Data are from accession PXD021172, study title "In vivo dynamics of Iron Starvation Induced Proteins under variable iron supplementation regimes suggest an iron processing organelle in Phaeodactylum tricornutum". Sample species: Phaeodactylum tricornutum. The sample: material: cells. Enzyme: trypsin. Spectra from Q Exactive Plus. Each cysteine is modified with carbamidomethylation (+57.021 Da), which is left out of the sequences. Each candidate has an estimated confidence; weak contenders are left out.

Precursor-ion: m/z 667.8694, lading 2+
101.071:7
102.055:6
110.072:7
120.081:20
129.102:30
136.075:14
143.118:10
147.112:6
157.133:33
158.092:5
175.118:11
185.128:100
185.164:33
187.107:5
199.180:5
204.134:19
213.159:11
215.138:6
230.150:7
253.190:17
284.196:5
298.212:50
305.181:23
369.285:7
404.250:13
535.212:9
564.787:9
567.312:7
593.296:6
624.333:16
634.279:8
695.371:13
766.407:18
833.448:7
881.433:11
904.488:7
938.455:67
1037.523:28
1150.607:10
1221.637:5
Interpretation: unassigned